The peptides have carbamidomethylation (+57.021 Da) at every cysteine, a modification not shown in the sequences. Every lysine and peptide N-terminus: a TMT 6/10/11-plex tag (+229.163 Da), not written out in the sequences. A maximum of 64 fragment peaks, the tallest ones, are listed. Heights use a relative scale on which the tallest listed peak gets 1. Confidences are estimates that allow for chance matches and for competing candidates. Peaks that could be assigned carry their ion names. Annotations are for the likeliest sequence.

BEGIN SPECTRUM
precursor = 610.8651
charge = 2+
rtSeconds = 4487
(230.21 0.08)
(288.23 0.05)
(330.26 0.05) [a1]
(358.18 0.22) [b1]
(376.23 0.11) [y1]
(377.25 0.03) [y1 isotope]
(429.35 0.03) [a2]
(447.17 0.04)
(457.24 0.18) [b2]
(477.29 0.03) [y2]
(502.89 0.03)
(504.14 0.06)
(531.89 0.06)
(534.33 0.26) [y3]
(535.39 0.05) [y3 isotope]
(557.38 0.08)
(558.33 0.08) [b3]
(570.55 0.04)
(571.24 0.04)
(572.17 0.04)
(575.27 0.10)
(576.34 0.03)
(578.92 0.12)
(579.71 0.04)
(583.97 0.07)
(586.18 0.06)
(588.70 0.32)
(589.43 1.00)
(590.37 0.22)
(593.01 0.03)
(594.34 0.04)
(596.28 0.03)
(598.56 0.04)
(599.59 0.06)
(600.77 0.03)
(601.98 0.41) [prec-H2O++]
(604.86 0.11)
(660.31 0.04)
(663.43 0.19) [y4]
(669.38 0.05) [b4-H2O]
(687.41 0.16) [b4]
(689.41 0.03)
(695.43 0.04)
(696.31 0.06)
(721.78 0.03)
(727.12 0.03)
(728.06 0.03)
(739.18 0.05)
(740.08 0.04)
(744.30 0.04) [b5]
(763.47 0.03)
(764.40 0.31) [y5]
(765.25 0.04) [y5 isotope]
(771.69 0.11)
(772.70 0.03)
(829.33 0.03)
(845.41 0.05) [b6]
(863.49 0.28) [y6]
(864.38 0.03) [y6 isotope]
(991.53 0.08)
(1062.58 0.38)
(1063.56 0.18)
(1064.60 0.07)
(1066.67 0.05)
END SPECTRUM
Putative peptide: QVTEGTK, probability 99%
PTMs: only the fixed ones
Formula: C47[13C]8H95N11[15N]2O17
Backbone bonds with an ion: 6 of 6
Neutral mass: 1219.716 Da
Termini: one end was not made by the enzyme
Residues the ladder does not order: none

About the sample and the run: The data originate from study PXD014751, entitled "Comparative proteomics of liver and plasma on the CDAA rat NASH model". This one is from Rattus norvegicus. Conditions of this sample: strain: Han Wistar (RjHan:WI); time: 12 weeks on diet; diet: CDAA and CSAA animals mixed in one TMT plex. Protease: trypsin. Fragment spectra were generated by CID and measured on Orbitrap Fusion Lumos. Low-resolution MS/MS; allow 0.5 m/z on fragment masses.